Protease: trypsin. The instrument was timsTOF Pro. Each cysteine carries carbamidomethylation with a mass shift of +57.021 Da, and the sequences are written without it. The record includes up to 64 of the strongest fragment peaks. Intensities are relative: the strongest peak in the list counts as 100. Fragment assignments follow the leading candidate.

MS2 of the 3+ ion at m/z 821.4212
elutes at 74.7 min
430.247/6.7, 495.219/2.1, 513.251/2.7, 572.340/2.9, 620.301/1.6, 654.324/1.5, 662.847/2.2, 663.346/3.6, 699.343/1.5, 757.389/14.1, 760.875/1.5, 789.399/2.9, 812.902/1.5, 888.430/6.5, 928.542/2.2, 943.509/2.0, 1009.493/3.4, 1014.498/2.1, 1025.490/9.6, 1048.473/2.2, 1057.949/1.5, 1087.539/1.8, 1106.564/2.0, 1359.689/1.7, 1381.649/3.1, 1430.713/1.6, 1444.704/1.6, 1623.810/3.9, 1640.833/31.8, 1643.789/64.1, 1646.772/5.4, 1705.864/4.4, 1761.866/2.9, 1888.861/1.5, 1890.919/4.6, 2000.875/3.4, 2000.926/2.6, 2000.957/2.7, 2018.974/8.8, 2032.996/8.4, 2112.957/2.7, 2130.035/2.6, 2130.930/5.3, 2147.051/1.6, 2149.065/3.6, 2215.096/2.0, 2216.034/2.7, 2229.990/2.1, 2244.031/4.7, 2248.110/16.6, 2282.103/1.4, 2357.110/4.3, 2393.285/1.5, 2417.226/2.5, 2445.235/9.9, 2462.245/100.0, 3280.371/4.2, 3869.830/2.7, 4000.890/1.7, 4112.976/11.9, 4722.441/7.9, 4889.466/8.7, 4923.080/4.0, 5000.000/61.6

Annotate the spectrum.
2462.245 precursor | 2248.110 y18 | 757.389 y6 | 1025.490 y8 | 2018.974 y16 | 2032.996 b17 | 430.247 y3 | 888.430 y7 | 1890.919 y15 | 1705.864 b14 | 1761.866 y14 | 572.340 b5 | 2000.957 y16-H2O | 513.251 y8^2+ | 2130.035 b18 | 662.847 b11^2+ | 1106.564 b9 | 943.509 b8 | 2147.051 y17 | 654.324 b11-NH3^2+

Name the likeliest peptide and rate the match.
TLTKQELEYFALHMPTEPWK - 0.99

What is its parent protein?
Uncharacterized protein (EDS130_LOCUS27060, A0A814YSF9, Adineta ricciae), residues 546 to 565; number of other genes with the same peptide: 9.

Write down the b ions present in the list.
b5, b8, b9, b11, b14, b17 and b18.